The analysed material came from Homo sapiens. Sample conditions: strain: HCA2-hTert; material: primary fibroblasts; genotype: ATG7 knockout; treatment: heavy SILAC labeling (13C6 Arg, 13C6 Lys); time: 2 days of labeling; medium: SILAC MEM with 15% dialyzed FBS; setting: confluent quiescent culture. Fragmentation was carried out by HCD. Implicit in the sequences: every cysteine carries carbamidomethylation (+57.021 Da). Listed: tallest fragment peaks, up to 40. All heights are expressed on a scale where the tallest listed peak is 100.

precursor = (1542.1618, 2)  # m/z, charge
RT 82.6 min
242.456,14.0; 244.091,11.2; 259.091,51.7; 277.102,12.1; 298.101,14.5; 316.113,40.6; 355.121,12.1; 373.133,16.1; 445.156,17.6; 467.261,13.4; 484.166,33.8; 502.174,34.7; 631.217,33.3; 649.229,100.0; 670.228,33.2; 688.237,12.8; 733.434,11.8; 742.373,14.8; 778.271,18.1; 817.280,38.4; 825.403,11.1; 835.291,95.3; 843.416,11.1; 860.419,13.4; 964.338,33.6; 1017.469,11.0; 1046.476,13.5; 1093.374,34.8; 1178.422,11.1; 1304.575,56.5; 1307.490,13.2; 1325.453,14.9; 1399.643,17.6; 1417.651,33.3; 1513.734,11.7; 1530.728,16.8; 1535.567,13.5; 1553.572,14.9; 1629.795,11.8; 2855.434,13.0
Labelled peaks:
244.091,int GEG
259.091,y2-H2O
277.102,y2
298.101,int EEG-H2O
316.113,int EEG
373.133,int EGEG
445.156,y4-H2O
467.261,b5-H2O
631.217,y6-H2O
649.229,y6
742.373,b8
778.271,y7
817.280,y8-H2O
825.403,b9-H2O
835.291,y8
843.416,b9
964.338,y9
1093.374,y10
1304.575,b13
1325.453,y12
1399.643,b14-H2O
1417.651,b14
1530.728,b15
1535.567,y14-H2O
1553.572,y14
1629.795,b16
ID: AVNSLGEATCTAELIVETMEEGEGEGEEE [0.90]
Modified residues: only the fixed ones
Chemical formula: C124H199N31O56S2
Calculated mass: 3082.3118 Da
Error: -0.9 ppm
Explained intensity: 76%
Backbone bonds with an ion: 13 of 28
Protein: Myosin light chain kinase, smooth muscle (MYLK, Q15746)
Observed mass: 3082.309 Da
Stretches of unproven order: A1-A8, C10-E13, T18-M19, G24-E27